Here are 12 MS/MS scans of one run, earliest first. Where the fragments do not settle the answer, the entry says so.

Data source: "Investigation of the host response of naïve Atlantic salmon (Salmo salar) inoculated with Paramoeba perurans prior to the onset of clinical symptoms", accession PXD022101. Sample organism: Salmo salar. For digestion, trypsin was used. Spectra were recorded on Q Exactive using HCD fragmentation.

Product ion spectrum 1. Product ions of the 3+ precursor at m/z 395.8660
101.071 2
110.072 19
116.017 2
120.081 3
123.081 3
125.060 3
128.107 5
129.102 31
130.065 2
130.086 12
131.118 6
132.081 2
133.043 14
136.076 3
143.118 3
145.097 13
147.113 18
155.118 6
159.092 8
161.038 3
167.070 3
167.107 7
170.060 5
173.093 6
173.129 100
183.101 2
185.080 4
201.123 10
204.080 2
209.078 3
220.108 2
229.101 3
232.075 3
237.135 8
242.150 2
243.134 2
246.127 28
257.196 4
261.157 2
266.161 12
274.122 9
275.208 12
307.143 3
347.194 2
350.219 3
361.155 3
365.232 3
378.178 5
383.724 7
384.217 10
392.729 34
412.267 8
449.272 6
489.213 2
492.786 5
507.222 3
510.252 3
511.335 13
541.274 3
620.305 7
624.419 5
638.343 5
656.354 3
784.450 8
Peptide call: KWC(+57.02)AVGHAEK
Certainty: unlikely
Labelled peaks: 110.072 imm H, 129.102 y1-H2O, 130.086 y1-NH3, 133.043 imm C(cam), 147.113 y1, 159.092 imm W, 229.101 b3-H2O^2+, 347.194 y3, 541.274 y5

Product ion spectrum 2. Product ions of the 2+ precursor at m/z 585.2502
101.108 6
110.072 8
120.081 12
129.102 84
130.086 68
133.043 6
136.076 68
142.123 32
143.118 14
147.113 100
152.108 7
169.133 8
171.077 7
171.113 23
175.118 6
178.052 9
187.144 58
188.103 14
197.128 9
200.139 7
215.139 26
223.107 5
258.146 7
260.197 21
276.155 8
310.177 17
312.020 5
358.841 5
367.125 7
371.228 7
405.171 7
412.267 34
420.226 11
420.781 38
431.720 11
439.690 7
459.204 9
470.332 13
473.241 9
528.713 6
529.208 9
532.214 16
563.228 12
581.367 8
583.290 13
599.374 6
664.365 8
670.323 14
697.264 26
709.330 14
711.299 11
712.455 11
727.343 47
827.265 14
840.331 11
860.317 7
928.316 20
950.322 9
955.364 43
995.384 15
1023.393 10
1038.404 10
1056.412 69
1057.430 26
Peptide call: ITDETDYYK, carrying a sodium ion in place of a proton (+21.982 Da) at an undetermined site
Certainty: probable
Labelled peaks: 101.108 imm K, 129.102 y1-H2O, 130.086 y1-NH3, 136.076 imm Y, 147.113 y1, 187.144 a2, 197.128 b2-H2O, 215.139 b2, 310.177 y2, 459.204 b4, 473.241 y3, 528.713 y8^2+, 697.264 b6, 711.299 y5, 840.331 y6, 860.317 b7, 955.364 y7, 1023.393 b8, 1038.404 y8-H2O, 1056.412 y8

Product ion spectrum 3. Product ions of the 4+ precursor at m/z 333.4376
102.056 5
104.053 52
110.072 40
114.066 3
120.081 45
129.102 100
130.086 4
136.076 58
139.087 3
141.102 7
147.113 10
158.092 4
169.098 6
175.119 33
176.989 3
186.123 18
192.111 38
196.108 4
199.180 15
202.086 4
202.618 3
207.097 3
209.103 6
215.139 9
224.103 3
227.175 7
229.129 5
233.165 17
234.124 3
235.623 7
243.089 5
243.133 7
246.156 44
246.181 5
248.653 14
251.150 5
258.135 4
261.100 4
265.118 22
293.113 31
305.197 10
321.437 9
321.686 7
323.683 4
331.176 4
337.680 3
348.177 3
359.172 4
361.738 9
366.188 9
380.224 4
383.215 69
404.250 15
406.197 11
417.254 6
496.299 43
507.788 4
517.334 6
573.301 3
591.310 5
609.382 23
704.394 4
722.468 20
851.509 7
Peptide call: MGKYELLIHAR
Certainty: confident
Precursor error: -1.1 ppm | Share of listed intensity explained: 67% | Protein match: Inter-alpha-trypsin inhibitor heavy chain H3 isoform X1 (LOC106565161, A0A1S3L906)
Labelled peaks: 102.056 imm E, 104.053 imm M, 110.072 imm H, 136.076 imm Y, 158.092 y1-NH3, 175.119 y1, 186.123 internal GK, 192.111 y3^2+, 199.180 internal LL-CO, 209.103 internal HA, 215.139 internal EL-CO, 227.175 internal LL, 229.129 y2-NH3, 243.133 internal EL, 246.156 y2, 248.653 y4^2+, 251.150 internal IH, 265.118 internal YE-CO, 293.113 internal YE, 305.197 y5^2+, 361.738 y6^2+, 366.188 y3-NH3, 383.215 y3, 406.197 internal YEL, 417.254 y7-H2O^2+, 496.299 y4, 507.788 y8^2+, 609.382 y5, 722.468 y6, 851.509 y7

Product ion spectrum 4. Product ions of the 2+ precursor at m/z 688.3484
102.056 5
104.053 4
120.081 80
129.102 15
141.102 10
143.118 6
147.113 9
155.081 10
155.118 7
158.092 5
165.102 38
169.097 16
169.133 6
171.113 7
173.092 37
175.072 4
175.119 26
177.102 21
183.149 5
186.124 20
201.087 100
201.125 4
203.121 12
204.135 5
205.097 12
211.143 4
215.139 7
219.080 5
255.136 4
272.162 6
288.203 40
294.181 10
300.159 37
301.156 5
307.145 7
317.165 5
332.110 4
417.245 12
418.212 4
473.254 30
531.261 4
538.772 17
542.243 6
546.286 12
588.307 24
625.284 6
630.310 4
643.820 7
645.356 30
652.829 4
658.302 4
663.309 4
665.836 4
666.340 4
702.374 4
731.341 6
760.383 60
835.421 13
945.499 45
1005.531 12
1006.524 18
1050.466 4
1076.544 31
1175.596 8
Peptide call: AEVMK(+57.02)DVEELR
Certainty: likely
Labelled peaks: 102.056 imm E, 104.053 imm M, 158.092 y1-NH3, 173.092 a2, 175.119 y1, 201.087 b2, 272.162 a3, 288.203 y2, 300.159 b3, 317.165 internal MK(+57.02), 417.245 y3, 473.254 y7^2+, 531.261 internal VMK(+57.02)D, 538.772 y8^2+, 546.286 y4, 588.307 y9^2+, 643.820 y10-H2O^2+, 645.356 y5, 652.829 y10^2+, 731.341 b6, 760.383 y6, 945.499 y7, 1076.544 y8, 1175.596 y9

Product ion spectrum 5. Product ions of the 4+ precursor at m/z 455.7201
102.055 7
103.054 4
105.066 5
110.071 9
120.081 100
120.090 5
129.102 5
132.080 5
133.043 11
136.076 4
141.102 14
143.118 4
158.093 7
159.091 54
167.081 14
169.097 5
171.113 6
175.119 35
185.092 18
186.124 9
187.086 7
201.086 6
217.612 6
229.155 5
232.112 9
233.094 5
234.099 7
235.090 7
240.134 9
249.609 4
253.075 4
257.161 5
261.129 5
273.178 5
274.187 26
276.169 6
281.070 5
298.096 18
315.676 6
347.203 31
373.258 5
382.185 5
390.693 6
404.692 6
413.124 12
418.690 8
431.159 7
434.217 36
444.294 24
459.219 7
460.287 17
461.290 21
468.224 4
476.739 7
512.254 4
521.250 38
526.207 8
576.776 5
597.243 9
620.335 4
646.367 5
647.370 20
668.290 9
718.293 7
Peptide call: C(+57.02)HDLAAK(+57.02)VAEFSC(+57.02)VR
Certainty: likely
Labelled peaks: 102.055 imm E, 110.071 imm H, 120.081 imm F, 133.043 a1, 143.118 internal VA-CO, 158.093 y1-NH3, 171.113 internal VA, 175.119 y1, 201.086 internal AE, 217.612 y3^2+, 257.161 y2-NH3, 261.129 y4^2+, 274.187 y2, 298.096 b2, 413.124 b3, 418.690 b7-NH3^2+, 434.217 y3, 468.224 b8-NH3^2+, 476.739 b8^2+, 512.254 b9^2+, 521.250 y4, 526.207 b4, 576.776 b10^2+, 597.243 b5

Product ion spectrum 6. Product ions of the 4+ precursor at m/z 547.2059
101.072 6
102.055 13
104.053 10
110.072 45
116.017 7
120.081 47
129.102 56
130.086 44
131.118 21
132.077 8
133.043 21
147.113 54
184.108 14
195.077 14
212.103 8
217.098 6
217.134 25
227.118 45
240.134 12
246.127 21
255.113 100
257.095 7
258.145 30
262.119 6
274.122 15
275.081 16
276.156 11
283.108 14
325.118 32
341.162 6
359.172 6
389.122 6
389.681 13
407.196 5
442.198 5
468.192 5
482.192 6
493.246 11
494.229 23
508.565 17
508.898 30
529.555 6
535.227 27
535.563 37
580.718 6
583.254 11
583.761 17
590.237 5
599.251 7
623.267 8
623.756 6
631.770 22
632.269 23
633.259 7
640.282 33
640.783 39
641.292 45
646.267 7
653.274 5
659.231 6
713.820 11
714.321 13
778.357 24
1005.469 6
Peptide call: LC(+57.02)LGDVC(+57.02)TC(+57.02)AEESC(+57.02)SMQK plus a calcium ion in place of two protons (+37.947 Da), site not determined
Certainty: possible
Labelled peaks: 101.072 imm Q, 102.055 imm E, 104.053 imm M, 129.102 y1-H2O, 130.086 y1-NH3, 133.043 imm C(cam), 147.113 y1, 246.127 a2, 258.145 y2-NH3, 274.122 b2, 493.246 y4, 653.274 y5

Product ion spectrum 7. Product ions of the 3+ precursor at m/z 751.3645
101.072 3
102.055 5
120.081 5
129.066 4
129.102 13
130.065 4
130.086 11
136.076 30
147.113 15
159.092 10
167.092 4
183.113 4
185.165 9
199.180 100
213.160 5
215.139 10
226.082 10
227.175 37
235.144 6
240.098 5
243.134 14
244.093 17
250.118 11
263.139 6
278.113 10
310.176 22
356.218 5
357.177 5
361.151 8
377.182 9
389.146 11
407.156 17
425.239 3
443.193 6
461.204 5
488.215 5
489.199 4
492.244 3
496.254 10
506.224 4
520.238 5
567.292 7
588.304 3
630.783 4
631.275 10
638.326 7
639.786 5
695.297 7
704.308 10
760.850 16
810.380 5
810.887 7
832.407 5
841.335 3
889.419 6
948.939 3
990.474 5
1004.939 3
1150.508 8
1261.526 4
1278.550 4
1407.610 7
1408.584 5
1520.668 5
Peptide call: LLENYVIEQC(+57.02)TGH(+57.02)AAWYK
Certainty: likely
Labelled peaks: 101.072 imm Q, 102.055 imm E, 129.102 y1-H2O, 130.086 y1-NH3, 136.076 imm Y, 147.113 y1, 159.092 imm W, 185.165 internal VI-CO, 199.180 a2, 213.160 internal VI, 215.139 internal LE-CO, 226.082 internal EN-H2O, 227.175 b2, 235.144 internal YV-CO, 243.134 internal LE, 244.093 internal EN, 250.118 internal NY-CO, 263.139 internal YV, 278.113 internal NY, 310.176 y2, 356.218 b3, 357.177 internal LEN, 377.182 internal NYV, 389.146 internal ENY-H2O, 407.156 internal ENY, 496.254 y3, 506.224 internal ENYV, 520.238 internal LENY, 567.292 y4, 630.783 y10-H2O^2+, 631.275 y10-NH3^2+, 638.326 y5, 639.786 y10^2+, 695.297 y11-H2O^2+, 704.308 y11^2+, 760.850 y12^2+, 810.380 y13^2+, 810.887 y13^2+ M+1, 832.407 y6, 948.939 y15^2+, 990.474 y8, 1004.939 y16-NH3^2+, 1150.508 y9, 1407.610 y11

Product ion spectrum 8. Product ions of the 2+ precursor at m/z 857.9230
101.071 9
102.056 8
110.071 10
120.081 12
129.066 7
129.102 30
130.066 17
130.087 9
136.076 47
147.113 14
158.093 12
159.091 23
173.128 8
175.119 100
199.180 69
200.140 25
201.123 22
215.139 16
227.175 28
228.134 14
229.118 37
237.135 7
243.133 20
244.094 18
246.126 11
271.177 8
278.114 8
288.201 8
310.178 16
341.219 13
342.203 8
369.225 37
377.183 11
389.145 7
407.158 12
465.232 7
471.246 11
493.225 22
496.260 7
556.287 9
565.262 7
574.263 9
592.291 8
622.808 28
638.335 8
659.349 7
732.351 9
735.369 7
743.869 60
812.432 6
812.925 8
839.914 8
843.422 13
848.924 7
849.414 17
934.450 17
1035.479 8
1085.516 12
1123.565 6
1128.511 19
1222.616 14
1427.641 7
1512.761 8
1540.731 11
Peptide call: VEIEVPQSC(+57.02)SYILR plus a sodium ion in place of a proton (+21.982 Da), site not determined
Certainty: possible
Labelled peaks: 101.071 imm Q, 102.056 imm E, 136.076 imm Y, 158.093 y1-NH3, 175.119 y1, 201.123 a2, 229.118 b2, 271.177 y2-NH3, 288.201 y2, 342.203 b3, 465.232 a4, 493.225 b4, 592.291 b5, 735.369 y12-NH3^2+, 743.869 y12^2+, 848.924 precursor-H2O^2+, 849.414 precursor-NH3^2+, 1123.565 y9, 1222.616 y10, 1427.641 b12, 1540.731 b13

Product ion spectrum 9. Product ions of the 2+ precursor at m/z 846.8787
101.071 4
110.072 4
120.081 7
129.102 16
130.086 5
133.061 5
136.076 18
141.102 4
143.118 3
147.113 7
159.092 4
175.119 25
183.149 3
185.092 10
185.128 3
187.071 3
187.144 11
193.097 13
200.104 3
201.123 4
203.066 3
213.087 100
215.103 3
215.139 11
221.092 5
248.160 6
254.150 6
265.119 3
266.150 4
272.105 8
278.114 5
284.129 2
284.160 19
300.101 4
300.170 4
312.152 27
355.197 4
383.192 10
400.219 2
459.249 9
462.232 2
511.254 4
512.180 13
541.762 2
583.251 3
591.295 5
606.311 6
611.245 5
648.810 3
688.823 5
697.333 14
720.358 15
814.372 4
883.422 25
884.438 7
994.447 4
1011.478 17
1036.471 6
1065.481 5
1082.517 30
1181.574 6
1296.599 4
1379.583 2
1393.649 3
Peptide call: C(+39.99)GVPDVAQYNFFHR
Certainty: likely
Labelled peaks: 101.071 imm Q, 110.072 imm H, 120.081 imm F, 136.076 imm Y, 175.119 y1, 185.092 internal PD-CO, 200.104 internal AQ, 213.087 internal PD, 215.103 internal DV, 254.150 internal GVP, 272.105 a3, 278.114 internal YN, 300.101 b3, 383.192 internal PDVA, 459.249 y3, 462.232 internal VAQY, 511.254 internal PDVAQ, 512.180 b5, 541.762 y8^2+, 583.251 a6, 591.295 y9^2+, 606.311 y4, 611.245 b6, 648.810 y10^2+, 688.823 y11-NH3^2+, 697.333 y11^2+, 720.358 y5, 883.422 y6, 994.447 y7-NH3, 1011.478 y7, 1065.481 y8-NH3, 1082.517 y8, 1181.574 y9, 1296.599 y10, 1393.649 y11

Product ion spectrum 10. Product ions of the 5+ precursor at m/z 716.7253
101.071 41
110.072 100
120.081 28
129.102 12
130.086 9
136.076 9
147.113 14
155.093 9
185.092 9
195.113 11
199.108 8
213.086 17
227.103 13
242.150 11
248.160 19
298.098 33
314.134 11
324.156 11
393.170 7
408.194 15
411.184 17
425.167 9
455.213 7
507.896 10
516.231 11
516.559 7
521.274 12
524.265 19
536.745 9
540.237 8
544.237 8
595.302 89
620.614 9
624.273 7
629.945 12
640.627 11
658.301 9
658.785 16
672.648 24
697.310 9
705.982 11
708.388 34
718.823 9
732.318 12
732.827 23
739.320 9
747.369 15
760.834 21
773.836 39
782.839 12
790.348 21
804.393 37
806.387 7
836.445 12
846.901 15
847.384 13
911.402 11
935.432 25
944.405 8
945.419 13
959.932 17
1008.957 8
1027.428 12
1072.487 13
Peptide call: HC(+57.02)ILAIQPDTEFTPPELDASSFHMGPELC(+57.02)TK, carrying a potassium ion in place of a proton (+37.956 Da) at an undetermined site
Certainty: probable
Labelled peaks: 101.071 imm Q, 110.072 imm H, 120.081 imm F, 129.102 y1-H2O, 130.086 y1-NH3, 147.113 y1, 195.113 internal PP, 199.108 internal TP, 227.103 internal PE, 242.150 internal IQ, 248.160 y2, 298.098 b2, 324.156 internal PPE, 393.170 b3-H2O, 408.194 y3, 411.184 b3, 455.213 internal PELD, 521.274 y4, 524.265 b4, 536.745 y9^2+, 595.302 b5, 658.785 b11^2+, 672.648 y18^3+, 697.310 y12^2+, 708.388 b6, 732.318 b12^2+, 732.827 y13^2+, 747.369 y6, 773.836 b13-H2O^2+, 782.839 b13^2+, 790.348 y14^2+, 804.393 y7, 836.445 b7, 846.901 y15^2+, 911.402 y16^2+, 935.432 y8, 944.405 b16^2+, 959.932 y17^2+, 1072.487 y9

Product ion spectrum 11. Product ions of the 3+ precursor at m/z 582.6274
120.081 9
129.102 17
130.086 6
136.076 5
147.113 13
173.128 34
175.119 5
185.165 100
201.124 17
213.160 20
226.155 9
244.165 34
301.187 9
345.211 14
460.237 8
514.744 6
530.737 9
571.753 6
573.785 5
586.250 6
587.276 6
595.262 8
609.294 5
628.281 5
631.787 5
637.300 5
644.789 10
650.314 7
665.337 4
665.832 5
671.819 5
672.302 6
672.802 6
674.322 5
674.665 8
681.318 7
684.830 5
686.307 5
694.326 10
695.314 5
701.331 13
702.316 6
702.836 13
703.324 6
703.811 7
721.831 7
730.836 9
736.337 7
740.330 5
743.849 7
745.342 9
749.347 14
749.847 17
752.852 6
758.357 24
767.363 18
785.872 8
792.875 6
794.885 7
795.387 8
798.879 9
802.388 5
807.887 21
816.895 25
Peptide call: IVESPYVLSFIDTPK plus a potassium ion in place of a proton (+37.956 Da), site not determined
Certainty: probable
Protein match: Venom factor isoform X1 (LOC106592053, A0ABM3DZ83)
Labelled peaks: 120.081 imm F, 129.102 y1-H2O, 130.086 y1-NH3, 136.076 imm Y, 147.113 y1, 173.128 internal LS-CO, 185.165 a2, 201.124 internal LS, 213.160 b2, 226.155 y2-H2O, 244.165 y2, 345.211 y3, 650.314 y11-H2O^2+, 694.326 y12-NH3^2+, 702.836 y12^2+, 740.330 y6-H2O, 758.357 y6, 767.363 y13^2+, 807.887 y14-H2O^2+, 816.895 y14^2+

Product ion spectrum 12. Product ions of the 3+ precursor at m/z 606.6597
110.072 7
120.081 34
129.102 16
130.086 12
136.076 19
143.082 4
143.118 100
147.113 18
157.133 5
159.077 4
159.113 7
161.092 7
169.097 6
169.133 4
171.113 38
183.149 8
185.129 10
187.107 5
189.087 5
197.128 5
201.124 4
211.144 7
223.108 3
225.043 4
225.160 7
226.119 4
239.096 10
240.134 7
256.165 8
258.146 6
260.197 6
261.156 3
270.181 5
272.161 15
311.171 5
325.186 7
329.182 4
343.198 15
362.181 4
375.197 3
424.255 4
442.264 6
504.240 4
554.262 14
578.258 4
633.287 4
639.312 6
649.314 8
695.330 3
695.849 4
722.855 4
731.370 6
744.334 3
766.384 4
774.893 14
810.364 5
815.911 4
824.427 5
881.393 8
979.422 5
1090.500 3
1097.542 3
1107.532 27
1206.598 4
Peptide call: GIVSALAVPLLEEENNK and a sodium ion in place of a proton (+21.982 Da), position not fixed by the fragments
Certainty: probable
Labelled peaks: 129.102 y1-H2O, 130.086 y1-NH3, 143.118 a2, 147.113 y1, 157.133 internal AL-CO, 159.077 internal SA, 159.113 internal VS-CO, 169.097 internal VS-H2O, 169.133 internal VP-CO, 171.113 b2, 183.149 internal PL-CO, 185.129 internal AL, 187.107 internal VS, 197.128 internal VP, 211.144 internal PL, 240.134 internal VSA-H2O, 256.165 internal ALA, 258.146 internal VSA, 261.156 y2, 270.181 b3, 272.161 internal SAL, 343.198 internal SALA, 375.197 y3, 504.240 y4, 554.262 y9^2+, 633.287 y5, 639.312 y11^2+, 722.855 y13-NH3^2+, 731.370 y13^2+, 766.384 y14-NH3^2+, 774.893 y14^2+, 815.911 y15-NH3^2+, 824.427 y15^2+, 1090.500 y9-NH3, 1107.532 y9, 1206.598 y10